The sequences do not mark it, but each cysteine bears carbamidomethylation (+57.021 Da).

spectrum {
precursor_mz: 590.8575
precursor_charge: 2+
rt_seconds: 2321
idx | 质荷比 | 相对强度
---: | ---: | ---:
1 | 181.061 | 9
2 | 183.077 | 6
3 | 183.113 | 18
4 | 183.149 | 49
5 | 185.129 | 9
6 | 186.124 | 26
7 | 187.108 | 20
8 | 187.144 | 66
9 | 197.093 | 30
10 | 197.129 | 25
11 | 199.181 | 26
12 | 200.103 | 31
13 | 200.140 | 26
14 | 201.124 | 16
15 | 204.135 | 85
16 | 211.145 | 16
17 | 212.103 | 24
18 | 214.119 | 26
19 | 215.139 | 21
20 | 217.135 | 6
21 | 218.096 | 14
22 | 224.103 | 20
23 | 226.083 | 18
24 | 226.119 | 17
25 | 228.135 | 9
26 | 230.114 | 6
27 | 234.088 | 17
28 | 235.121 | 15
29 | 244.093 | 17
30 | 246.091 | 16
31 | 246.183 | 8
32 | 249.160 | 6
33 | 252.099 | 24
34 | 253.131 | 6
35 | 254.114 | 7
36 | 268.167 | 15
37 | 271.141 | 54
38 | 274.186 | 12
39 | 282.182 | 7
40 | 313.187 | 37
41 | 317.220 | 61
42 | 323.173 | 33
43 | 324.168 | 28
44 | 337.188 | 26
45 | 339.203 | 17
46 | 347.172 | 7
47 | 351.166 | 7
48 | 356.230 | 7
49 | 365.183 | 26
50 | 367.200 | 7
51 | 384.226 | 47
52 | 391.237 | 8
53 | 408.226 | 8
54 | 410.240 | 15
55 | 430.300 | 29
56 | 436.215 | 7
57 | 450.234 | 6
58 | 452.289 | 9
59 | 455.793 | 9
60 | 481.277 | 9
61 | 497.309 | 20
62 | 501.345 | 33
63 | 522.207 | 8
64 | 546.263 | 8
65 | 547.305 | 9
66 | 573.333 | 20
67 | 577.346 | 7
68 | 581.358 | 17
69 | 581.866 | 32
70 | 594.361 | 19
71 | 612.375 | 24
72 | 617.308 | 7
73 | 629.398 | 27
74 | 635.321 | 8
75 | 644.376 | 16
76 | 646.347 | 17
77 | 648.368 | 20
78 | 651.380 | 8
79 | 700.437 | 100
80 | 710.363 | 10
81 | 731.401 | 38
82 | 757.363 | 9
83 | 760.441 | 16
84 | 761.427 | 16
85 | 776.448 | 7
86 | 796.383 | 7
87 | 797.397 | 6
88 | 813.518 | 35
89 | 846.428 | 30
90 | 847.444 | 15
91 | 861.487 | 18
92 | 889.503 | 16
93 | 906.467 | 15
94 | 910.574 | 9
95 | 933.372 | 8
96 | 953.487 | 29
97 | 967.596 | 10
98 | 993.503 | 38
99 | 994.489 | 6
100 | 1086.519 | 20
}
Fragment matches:
700.437 y7
204.135 y2
317.220 y3
271.141 b3
384.226 internal-IAQA
313.187 internal-IAQ
813.518 y8
501.345 y5
197.093 b2-NH3
430.300 y4
629.398 y6
186.124 a2
214.119 b2
612.375 y6-NH3
187.108 y2-NH3
594.361 internal-PIAQAL
339.203 internal-GPIA
268.167 internal-GPI
410.240 internal-PIAQ
967.596 y10
455.793 y9^2+
910.574 y9
481.277 b5
282.182 internal-PIA
254.114 b3-NH3
351.166 b4-NH3
253.131 b3-H2O
Candidate peptides:
1. VNGPIAQALIGK	99%
Modified residues: none
Theoretical neutral mass: 1179.6976 Da
Precursor error: +2.4 ppm
Residues whose order the peaks leave open: V1-N2, G11-K12

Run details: The sample: organism: Escherichia coli prey with Bdellovibrio bacteriovorus predator; strain: B. bacteriovorus HD100 Δbd0875 on E. coli S17-1; material: empty bdelloplasts enriched by Percoll gradient; genotype: predator deletion of bd0875 (MIDAS adhesin). Peptides were generated by digestion with trypsin. Instrument = Q Exactive; fragmentation = HCD.